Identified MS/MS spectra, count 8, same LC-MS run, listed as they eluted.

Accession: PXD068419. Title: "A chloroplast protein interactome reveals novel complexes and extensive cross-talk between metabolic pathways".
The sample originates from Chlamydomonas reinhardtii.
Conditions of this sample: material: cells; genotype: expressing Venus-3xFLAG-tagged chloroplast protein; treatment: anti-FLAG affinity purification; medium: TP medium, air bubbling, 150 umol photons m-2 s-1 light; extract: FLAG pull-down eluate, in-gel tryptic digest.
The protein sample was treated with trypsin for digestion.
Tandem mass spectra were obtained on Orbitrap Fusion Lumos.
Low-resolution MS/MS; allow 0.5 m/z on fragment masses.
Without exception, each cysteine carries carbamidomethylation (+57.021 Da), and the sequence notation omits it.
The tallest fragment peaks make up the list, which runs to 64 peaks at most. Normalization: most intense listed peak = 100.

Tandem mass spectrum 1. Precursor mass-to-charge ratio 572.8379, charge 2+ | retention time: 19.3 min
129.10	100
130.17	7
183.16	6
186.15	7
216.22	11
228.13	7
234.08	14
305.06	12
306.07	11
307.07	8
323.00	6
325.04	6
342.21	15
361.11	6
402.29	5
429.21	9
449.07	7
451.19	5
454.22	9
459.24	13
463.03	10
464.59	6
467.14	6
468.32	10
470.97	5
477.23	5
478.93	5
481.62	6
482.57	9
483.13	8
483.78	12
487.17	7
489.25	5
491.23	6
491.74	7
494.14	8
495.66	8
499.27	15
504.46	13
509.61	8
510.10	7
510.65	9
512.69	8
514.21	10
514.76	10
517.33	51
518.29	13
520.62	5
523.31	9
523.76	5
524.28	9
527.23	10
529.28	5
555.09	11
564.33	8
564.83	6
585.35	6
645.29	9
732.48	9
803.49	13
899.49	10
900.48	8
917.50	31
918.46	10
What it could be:
- VKNASKPSVSK (confidence 99%)
Monoisotopic mass: 1143.6612 Da; Precursor mass error: +0.1 ppm; Organism: Chlamydomonas reinhardtii; Precursor neutral mass: 1143.661 Da
Peak annotations:
* 129.10 = y1-H2O
* 216.22 = y2-H2O
* 228.13 = b2
* 234.08 = y2
* 342.21 = b3
* 459.24 = y9^2+
* 499.27 = y5-H2O
* 517.33 = y5
* 518.29 = y5 13C
* 523.31 = y10^2+
* 645.29 = y6
* 732.48 = y7
* 803.49 = y8
* 899.49 = y9-H2O
* 917.50 = y9
* 918.46 = y9 13C

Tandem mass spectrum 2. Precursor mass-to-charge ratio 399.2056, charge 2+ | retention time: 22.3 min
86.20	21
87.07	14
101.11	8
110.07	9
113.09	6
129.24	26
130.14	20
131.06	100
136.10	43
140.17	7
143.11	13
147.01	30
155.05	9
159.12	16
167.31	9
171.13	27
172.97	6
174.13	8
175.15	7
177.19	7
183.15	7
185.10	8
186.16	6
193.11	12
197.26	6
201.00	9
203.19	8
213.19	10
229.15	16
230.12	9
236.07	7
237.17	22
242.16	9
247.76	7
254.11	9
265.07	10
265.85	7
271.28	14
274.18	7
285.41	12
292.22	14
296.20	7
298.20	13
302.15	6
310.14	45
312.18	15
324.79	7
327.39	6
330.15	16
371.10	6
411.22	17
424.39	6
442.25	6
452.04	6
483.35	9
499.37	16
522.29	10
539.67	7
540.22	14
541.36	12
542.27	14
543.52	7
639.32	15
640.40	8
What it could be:
- SAVETYK (confidence 95%)
Monoisotopic mass: 796.3967 Da; Precursor mass error: -0.0 ppm; Precursor neutral mass: 796.397 Da
Peak annotations:
* 131.06 = a2
* 136.10 = imm Y
* 147.01 = y1
* 159.12 = b2
* 310.14 = y2
* 411.22 = y3
* 540.22 = y4
* 639.32 = y5
* 640.40 = y5 13C

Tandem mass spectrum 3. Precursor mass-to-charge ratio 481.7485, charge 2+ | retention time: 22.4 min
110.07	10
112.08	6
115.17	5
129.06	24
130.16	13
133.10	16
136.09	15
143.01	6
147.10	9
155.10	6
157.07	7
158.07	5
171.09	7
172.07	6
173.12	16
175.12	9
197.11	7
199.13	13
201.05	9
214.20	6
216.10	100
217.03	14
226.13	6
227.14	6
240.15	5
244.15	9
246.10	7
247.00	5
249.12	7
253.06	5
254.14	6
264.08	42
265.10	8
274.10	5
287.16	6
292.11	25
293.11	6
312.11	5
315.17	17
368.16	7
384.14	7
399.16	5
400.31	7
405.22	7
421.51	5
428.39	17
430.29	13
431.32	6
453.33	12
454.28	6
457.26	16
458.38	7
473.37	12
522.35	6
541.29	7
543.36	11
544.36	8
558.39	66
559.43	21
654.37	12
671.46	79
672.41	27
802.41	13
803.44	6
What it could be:
- CMITGRPK (confidence 99%)
Monoisotopic mass: 961.4837 Da; Precursor mass error: -1.3 ppm; Organism: Chlamydomonas reinhardtii; Precursor neutral mass: 961.482 Da
Peak annotations:
* 129.06 = y1-H2O
* 133.10 = a1
* 147.10 = y1
* 226.13 = y2-H2O
* 244.15 = y2
* 264.08 = a2
* 274.10 = b2-H2O
* 292.11 = b2
* 400.31 = y3
* 405.22 = b3
* 457.26 = y4
* 458.38 = y4 13C
* 541.29 = y5-NH3
* 558.39 = y5
* 559.43 = y5 13C
* 654.37 = y6-NH3
* 671.46 = y6
* 672.41 = y6 13C
* 802.41 = y7
* 803.44 = y7 13C

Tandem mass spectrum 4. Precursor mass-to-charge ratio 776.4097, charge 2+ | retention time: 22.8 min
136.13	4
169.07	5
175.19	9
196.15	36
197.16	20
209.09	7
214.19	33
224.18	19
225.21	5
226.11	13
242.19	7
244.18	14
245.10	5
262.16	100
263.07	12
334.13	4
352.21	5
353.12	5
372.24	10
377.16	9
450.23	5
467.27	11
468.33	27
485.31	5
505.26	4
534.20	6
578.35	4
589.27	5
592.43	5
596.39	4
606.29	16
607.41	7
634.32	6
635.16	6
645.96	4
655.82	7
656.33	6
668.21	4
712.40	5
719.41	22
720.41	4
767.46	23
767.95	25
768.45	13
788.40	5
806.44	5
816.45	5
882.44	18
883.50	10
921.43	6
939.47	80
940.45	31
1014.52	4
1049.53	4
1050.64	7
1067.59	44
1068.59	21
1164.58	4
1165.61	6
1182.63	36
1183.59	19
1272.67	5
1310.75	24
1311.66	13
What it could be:
- QLKDKGYLTQDSR (confidence 99%)
Monoisotopic mass: 1550.8053 Da; Precursor mass error: -0.3 ppm; Organism: Chlamydomonas reinhardtii; Precursor neutral mass: 1550.805 Da
Peak annotations:
* 136.13 = imm Y
* 175.19 = y1
* 214.19 = a2
* 224.18 = b2-H2O
* 242.19 = b2
* 244.18 = y2-H2O
* 262.16 = y2
* 352.21 = b3-H2O
* 377.16 = y3
* 467.27 = b4-H2O
* 468.33 = b4-NH3
* 485.31 = b4
* 505.26 = y4
* 589.27 = y5-NH3
* 596.39 = b5-NH3
* 606.29 = y5
* 607.41 = y5 13C
* 655.82 = y11^2+
* 712.40 = y12^2+
* 719.41 = y6
* 720.41 = y6 13C
* 767.46 = precursor-H2O^2+
* 816.45 = b7-NH3
* 882.44 = y7
* 883.50 = y7 13C
* 921.43 = y8-H2O
* 939.47 = y8
* 940.45 = y8 13C
* 1049.53 = y9-H2O
* 1050.64 = y9-NH3
* 1067.59 = y9
* 1068.59 = y9 13C
* 1164.58 = y10-H2O
* 1165.61 = y10-NH3
* 1182.63 = y10
* 1183.59 = y10 13C
* 1272.67 = b11-H2O
* 1310.75 = y11
* 1311.66 = y11 13C

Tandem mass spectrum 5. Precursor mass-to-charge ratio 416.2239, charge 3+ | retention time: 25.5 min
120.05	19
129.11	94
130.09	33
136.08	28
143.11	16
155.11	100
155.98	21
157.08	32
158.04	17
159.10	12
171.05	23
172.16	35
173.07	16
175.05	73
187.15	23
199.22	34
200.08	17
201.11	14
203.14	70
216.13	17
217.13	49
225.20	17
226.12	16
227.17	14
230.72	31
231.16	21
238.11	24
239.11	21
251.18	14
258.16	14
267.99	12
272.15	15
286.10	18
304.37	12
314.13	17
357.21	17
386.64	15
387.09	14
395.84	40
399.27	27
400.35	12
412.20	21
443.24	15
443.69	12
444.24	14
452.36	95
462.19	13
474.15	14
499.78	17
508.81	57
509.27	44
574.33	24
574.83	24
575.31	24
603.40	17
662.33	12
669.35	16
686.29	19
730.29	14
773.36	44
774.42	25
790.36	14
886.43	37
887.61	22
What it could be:
- VMILSQDRER (confidence 99%)
Monoisotopic mass: 1245.6500 Da; Precursor mass error: -0.1 ppm; Organism: Chlamydomonas reinhardtii; Precursor neutral mass: 1245.650 Da
Peak annotations:
* 175.05 = y1
* 230.72 = y3^2+ or b2
* 395.84 = y6^2+
* 452.36 = y7^2+
* 508.81 = y8^2+
* 574.33 = y9^2+
* 790.36 = y6

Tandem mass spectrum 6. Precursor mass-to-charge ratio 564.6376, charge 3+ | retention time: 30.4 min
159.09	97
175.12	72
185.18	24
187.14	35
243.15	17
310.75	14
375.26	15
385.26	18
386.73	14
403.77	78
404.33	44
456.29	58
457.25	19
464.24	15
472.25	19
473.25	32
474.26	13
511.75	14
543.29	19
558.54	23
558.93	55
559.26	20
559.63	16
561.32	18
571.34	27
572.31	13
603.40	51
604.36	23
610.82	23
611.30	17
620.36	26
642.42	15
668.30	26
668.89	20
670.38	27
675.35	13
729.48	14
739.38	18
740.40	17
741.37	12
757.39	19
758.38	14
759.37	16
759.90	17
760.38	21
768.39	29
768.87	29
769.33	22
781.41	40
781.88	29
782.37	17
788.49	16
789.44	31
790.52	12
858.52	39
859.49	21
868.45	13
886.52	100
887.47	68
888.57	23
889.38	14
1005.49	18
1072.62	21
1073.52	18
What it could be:
- LSRDVVSEWFAARR (confidence 99%)
Monoisotopic mass: 1690.8903 Da; Precursor mass error: +0.4 ppm; Organism: Chlamydomonas reinhardtii; Precursor neutral mass: 1690.891 Da
Peak annotations:
* 159.09 = imm W
* 175.12 = y1
* 310.75 = y5^2+
* 385.26 = y3-NH3
* 403.77 = y6^2+
* 456.29 = y4-NH3
* 457.25 = y4-NH3 13C
* 472.25 = b4
* 473.25 = y4
* 474.26 = y4 13C
* 511.75 = y8^2+
* 543.29 = a5
* 558.93 = precursor-H2O^3+
* 561.32 = y9^2+
* 571.34 = b5
* 572.31 = b5 13C
* 611.30 = y10^2+
* 620.36 = y5
* 642.42 = a6
* 668.30 = y11^2+
* 670.38 = b6
* 739.38 = b7-H2O
* 757.39 = b7
* 759.37 = b13^2+
* 789.44 = y6-NH3 or y13^2+
* 868.45 = b8-H2O
* 886.52 = b8
* 887.47 = b8 13C
* 1005.49 = y8-NH3
* 1072.62 = b9
* 1073.52 = b9 13C

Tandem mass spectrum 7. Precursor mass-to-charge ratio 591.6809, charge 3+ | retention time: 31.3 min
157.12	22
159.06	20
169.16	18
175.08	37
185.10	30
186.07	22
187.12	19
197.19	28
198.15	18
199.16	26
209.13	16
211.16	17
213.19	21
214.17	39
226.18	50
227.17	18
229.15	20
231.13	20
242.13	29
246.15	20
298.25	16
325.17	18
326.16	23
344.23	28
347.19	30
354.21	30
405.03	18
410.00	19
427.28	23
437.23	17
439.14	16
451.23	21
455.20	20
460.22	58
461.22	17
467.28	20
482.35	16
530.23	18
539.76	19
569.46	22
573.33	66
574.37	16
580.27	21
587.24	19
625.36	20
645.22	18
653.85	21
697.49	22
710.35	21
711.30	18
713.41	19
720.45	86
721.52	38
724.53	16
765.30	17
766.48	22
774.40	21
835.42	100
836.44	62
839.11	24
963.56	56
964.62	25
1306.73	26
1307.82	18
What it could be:
- PKQITEIKDFLLTAR (confidence 99%)
Monoisotopic mass: 1772.0196 Da; Precursor mass error: +0.7 ppm; Organism: Chlamydomonas reinhardtii; Precursor neutral mass: 1772.021 Da
Peak annotations:
* 157.12 = y1-H2O
* 175.08 = y1
* 209.13 = b2-NH3
* 226.18 = b2
* 229.15 = y2-NH3
* 246.15 = y2
* 326.16 = a3
* 347.19 = y3
* 354.21 = b3
* 460.22 = y4
* 461.22 = y4 13C
* 467.28 = b4
* 482.35 = y8^2+
* 573.33 = y5
* 574.37 = y5 13C
* 653.85 = y11^2+
* 697.49 = b6
* 710.35 = y12^2+
* 720.45 = y6
* 721.52 = y6 13C
* 774.40 = y13^2+
* 835.42 = y7
* 836.44 = y7 13C
* 963.56 = y8
* 964.62 = y8 13C
* 1306.73 = y11
* 1307.82 = y11 13C

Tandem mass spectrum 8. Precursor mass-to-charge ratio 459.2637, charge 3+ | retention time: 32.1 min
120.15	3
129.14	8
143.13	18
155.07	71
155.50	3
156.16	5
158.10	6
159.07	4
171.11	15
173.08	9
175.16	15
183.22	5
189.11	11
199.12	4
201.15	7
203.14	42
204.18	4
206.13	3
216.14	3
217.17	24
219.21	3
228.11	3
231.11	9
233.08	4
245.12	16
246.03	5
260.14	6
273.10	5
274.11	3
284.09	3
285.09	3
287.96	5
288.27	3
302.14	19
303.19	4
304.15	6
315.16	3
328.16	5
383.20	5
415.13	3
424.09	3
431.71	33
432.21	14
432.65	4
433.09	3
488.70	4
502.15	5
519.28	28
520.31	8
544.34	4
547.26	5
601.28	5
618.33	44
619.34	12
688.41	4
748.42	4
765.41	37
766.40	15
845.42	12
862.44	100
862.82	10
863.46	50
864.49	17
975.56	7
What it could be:
- VMGLLPFVSKER (confidence 99%)
Monoisotopic mass: 1374.7693 Da; Precursor mass error: -0.1 ppm; Organism: Chlamydomonas reinhardtii; Precursor neutral mass: 1374.769 Da
Peak annotations:
* 120.15 = imm F
* 158.10 = y1-NH3
* 175.16 = y1
* 203.14 = a2
* 231.11 = b2
* 304.15 = y2
* 431.71 = y7^2+
* 432.21 = y3
* 519.28 = y4
* 520.31 = y4 13C
* 618.33 = y5
* 619.34 = y5 13C
* 748.42 = y6-NH3
* 765.41 = y6
* 766.40 = y6 13C
* 845.42 = y7-NH3
* 862.44 = y7
* 975.56 = y8